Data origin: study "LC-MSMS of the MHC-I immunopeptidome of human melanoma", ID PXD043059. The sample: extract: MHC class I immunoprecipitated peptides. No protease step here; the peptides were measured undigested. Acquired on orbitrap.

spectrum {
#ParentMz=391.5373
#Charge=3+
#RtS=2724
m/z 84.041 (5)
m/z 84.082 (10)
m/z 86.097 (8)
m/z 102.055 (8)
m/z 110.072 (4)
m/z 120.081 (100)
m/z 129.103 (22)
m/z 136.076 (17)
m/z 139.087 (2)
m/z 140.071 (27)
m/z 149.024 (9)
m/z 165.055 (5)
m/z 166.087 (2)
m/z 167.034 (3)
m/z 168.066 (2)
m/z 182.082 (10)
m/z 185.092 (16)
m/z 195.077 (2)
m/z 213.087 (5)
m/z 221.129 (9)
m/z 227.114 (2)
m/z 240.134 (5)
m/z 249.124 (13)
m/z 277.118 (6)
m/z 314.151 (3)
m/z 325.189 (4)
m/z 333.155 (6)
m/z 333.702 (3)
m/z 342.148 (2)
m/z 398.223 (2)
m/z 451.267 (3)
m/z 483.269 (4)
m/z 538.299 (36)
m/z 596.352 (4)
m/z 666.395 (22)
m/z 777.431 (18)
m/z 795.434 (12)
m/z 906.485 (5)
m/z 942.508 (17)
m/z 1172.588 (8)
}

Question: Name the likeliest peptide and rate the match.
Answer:
1) ETFEKSRLY [0.99]

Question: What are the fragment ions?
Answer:
immonium K-NH3 84.082
immonium L/I 86.097
a1 102.055
immonium F 120.081
immonium Y 136.076
y1 182.082
b2-H2O 213.087
int(TF-CO) 221.129
int(TF) 249.124
int(FE) 277.118
y5-NH3^2 325.189
y5^2 333.702
y6^2 398.223
y3 451.267
y4 538.299
y5 666.395
y6-H2O 777.431
y6 795.434
y7 942.508